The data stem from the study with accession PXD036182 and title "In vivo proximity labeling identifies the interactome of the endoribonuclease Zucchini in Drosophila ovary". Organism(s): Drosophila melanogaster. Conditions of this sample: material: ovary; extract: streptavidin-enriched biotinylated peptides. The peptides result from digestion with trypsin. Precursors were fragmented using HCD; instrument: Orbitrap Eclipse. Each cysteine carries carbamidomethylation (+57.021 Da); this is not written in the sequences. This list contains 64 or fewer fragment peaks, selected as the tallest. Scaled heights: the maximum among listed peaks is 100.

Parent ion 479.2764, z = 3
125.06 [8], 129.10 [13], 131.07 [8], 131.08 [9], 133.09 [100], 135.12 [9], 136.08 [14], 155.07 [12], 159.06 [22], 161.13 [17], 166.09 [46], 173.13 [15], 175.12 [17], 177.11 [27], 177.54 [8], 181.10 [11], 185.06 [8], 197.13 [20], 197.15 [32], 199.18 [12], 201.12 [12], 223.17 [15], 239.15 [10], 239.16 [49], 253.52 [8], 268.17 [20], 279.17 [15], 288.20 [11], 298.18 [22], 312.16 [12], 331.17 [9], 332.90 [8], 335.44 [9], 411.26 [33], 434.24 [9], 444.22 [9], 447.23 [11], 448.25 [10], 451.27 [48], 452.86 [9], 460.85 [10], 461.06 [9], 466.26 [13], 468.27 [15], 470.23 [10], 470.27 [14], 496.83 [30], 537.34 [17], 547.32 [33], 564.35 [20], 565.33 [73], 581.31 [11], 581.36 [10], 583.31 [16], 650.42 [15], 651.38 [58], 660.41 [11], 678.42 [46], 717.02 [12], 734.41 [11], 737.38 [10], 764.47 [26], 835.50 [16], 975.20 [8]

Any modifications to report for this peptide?
Nope.

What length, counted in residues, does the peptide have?
It contains 13 residues.

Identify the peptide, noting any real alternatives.
ASDLTLALSIYLR, probability 0.99

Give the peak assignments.
131.08 → a2
136.08 → imm Y
175.12 → y1
288.20 → y2
434.24 → y3-NH3
451.27 → y3
470.23 → b5-H2O
547.32 → y4-NH3
564.35 → y4
583.31 → b6-H2O
651.38 → y5
764.47 → y6
835.50 → y7

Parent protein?
Clathrin heavy chain (Chc, P29742), residues 470 to 482.